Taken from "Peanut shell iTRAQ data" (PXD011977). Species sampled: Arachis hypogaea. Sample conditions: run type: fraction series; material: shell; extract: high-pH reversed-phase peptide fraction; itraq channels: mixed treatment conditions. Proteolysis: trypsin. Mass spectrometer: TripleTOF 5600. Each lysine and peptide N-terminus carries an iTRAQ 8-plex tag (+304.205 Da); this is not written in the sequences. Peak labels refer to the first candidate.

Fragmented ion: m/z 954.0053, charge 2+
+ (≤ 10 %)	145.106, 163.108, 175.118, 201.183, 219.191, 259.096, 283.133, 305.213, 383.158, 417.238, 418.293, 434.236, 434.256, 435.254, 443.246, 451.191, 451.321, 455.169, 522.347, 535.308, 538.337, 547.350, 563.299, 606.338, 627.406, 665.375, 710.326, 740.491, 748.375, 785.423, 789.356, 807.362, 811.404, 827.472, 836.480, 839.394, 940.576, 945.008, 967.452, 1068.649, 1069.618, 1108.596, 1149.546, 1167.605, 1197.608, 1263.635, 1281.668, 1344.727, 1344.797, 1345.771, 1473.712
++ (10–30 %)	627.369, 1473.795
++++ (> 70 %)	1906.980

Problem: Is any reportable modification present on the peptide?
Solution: Nope.

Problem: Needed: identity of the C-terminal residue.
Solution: Arginine, i.e. R.

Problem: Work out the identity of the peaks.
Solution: 175.118 y1, 305.213 cleaved tag, 417.238 y3, 434.256 b1, 535.308 a2, 563.299 b2, 839.394 b4, 940.576 y8, 945.008 prec-H2O++, 967.452 b5, 1068.649 y9, 1167.605 b7, 1263.635 b8-NH3, 1344.727 y11, 1473.795 y12

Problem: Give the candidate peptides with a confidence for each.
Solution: EEFEQLSIPILER
Chance of being right: 99%

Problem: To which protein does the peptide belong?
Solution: Uncharacterized protein (Ahy_A07g037359, A0A445CIH8), residues 301 to 313.